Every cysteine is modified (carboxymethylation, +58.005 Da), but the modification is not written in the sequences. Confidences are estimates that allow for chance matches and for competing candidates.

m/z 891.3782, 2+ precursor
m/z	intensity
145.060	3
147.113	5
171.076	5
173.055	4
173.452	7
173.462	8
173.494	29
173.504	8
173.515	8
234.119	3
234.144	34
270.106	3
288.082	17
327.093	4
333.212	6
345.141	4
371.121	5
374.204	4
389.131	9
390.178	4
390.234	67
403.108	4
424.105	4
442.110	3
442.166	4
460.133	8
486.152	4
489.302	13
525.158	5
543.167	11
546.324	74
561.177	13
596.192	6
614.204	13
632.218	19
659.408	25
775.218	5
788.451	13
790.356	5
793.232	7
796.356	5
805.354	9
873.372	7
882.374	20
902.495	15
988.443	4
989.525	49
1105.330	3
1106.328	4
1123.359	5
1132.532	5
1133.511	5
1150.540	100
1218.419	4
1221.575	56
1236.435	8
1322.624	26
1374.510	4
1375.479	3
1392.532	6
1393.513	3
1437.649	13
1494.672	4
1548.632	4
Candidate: GDN[Deamidated]GDTACSNEIGVGVSK
Estimated confidence: 0.99
PTMs: deamidation on N3
Formula: C69H112N20O33S
Mass error: -0.2 ppm
Matched intensity: 83%
Bond coverage: 16 of 17
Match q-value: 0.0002
Observed mass: 1780.742 Da
Stretches of unproven order: G1-D2
Fragment matches:
mz,ion
147.11,y1
234.14,y2
333.21,y3
390.23,y4
489.30,y5
546.32,y6
659.41,y7
788.45,y8
902.50,y9
989.53,y10
1150.54,y11
1221.58,y12
1322.62,y13
1437.65,y14
1494.67,y15
805.35,y16(2+)
173.06,b2
288.08,b3
460.13,b5
561.18,b6
632.22,b7
793.23,b8
1236.44,b12
1392.53,b14
1132.53,y11-18
1133.51,y11-17
796.36,y16-18(2+)
327.09,b4-18
543.17,b6-18
614.20,b7-18
775.22,b8-18
1105.33,b11-18
1106.33,b11-17
1218.42,b12-18
1374.51,b14-18
145.06,a2
882.37,p-18(2+)
345.14,internal-GDTA
389.13,internal-N[Deamidated]GDT
403.11,internal-DN[Deamidated]GD

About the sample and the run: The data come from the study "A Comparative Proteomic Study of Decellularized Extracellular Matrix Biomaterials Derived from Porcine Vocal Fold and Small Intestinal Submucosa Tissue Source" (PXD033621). Origin (species): Sus scrofa. Sample details: material: small intestinal submucosa; treatment: decellularized (commercial). Protein cleavage by trypsin. Recorded on Orbitrap Fusion.